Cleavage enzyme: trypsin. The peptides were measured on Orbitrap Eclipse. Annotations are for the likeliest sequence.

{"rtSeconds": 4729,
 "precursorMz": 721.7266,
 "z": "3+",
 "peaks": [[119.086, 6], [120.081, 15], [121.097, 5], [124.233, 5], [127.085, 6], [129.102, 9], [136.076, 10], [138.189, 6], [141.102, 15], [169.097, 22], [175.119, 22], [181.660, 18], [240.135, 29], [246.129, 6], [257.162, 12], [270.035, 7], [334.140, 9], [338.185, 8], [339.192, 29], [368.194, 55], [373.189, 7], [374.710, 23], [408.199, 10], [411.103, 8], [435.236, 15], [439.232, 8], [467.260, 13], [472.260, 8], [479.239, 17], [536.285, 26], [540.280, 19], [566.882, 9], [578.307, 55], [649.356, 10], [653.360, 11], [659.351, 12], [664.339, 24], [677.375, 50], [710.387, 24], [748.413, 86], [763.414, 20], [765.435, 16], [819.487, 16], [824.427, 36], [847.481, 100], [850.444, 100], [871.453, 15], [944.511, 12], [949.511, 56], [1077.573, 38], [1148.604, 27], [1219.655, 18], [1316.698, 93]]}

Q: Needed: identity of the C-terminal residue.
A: It is arginine (R).

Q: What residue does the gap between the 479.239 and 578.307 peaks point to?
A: The observed gap, 99.068, agrees with the residue mass of valine (V), 99.068.

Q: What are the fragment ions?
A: 175.119 is y1, 338.185 is y2, 435.236 is y3, 536.285 is y4, 664.339 is y5, 763.414 is y6, 850.444 is y7, 949.511 is y8, 1077.573 is y9, 1148.604 is y10, 1219.655 is y11, 1316.698 is y12, 408.199 is b4, 479.239 is b5, 578.307 is b6, 677.375 is b7, 339.192 is b7 2+, 748.413 is b8, 374.710 is b8 2+, 847.481 is b9, 819.487 is a9, 141.102 is int PA-CO, 169.097 is int PA, 240.135 is int PAA, 368.194 is int PAAQ, 467.260 is int PAAQV, 136.076 is imm. Y

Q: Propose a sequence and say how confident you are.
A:
- HGNVAVVAVPAAQVSVQTPYR (99%)

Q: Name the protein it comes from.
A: Acyl-[acyl-carrier-protein] dehydrogenase MbtN (mbtN, P9WQF9), residues 176 to 196.

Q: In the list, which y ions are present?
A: y1, y2, y3, y4, y5, y6, y7, y8, y9, y10, y11 and y12.

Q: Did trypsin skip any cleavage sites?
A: None were missed.

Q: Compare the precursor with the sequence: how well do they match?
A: The computed m/z is 721.7272; the error is therefore -0.8 ppm.